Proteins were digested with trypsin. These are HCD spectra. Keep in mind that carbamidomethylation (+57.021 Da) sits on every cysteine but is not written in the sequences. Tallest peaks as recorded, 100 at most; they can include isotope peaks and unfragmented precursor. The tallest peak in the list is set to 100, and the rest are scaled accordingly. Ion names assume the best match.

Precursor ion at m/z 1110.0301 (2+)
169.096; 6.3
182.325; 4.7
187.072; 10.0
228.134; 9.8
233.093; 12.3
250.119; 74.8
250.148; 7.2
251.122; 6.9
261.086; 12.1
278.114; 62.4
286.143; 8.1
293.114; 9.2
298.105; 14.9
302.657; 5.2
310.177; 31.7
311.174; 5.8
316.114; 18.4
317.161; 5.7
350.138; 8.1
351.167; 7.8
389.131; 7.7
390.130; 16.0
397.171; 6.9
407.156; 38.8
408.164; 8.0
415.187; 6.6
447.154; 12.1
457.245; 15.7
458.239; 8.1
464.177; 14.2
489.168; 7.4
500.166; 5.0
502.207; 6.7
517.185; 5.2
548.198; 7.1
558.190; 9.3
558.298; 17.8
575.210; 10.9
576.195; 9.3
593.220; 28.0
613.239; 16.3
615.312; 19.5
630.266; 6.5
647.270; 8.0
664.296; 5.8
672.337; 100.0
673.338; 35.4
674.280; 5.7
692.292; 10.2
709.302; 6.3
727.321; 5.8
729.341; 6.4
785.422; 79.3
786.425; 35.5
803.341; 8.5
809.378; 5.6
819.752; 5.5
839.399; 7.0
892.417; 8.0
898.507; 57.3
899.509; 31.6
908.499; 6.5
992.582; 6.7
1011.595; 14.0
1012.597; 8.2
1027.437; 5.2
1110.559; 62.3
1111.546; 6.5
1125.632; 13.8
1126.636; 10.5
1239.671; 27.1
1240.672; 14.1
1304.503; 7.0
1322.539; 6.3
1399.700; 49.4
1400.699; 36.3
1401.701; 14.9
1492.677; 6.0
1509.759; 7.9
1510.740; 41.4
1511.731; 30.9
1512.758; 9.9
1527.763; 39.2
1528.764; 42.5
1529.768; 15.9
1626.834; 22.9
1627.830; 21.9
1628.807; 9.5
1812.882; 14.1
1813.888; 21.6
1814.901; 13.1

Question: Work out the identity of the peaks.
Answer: 187.072 = internal EG | 228.134 = internal VQ | 250.119 = a2 | 251.122 = a2 isotope | 261.086 = b2-NH3 | 278.114 = b2 | 286.143 = internal GEV | 293.114 = internal YE | 298.105 = internal EGE-H2O | 310.177 = y2 | 316.114 = internal EGE | 350.138 = internal YEG | 390.130 = b3-NH3 | 407.156 = b3 | 447.154 = b4-NH3 | 457.245 = y3 | 464.177 = b4 | 502.207 = internal VQCN | 517.185 = internal QCNN | 558.298 = y4 | 575.210 = b5-H2O | 576.195 = b5-NH3 | 593.220 = b5 | 615.312 = y5 | 664.296 = a6 | 672.337 = y6 | 673.338 = y6 isotope | 674.280 = b6-H2O | 692.292 = b6 | 785.422 = y7 | 786.425 = y7 isotope | 898.507 = y8 | 899.509 = y8 isotope | 1011.595 = y9 | 1012.597 = y9 isotope | 1125.632 = y10 | 1126.636 = y10 isotope | 1239.671 = y11 | 1240.672 = y11 isotope | 1399.700 = y12 | 1400.699 = y12 isotope | 1401.701 = y12 2nd isotope | 1509.759 = y13-H2O | 1510.740 = y13-NH3 | 1511.731 = y13-NH3 isotope | 1527.763 = y13 | 1528.764 = y13 isotope | 1529.768 = y13 2nd isotope | 1626.834 = y14 | 1627.830 = y14 isotope | 1812.882 = y16 | 1813.888 = y16 isotope | 1814.901 = y16 2nd isotope

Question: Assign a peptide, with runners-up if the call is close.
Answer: NYEGEVQCNNIILGGTFYK
Chance of being right: 99%

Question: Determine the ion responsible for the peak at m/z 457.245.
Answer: m/z 457.245 is assigned as y3, that is, the last 3 residues (FYK), charge 1+.

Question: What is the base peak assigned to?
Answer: m/z 672.337: y6, the last 6 residues (GGTFYK), charge 1+.

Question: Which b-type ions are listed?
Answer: b2, b3, b4, b5 and b6.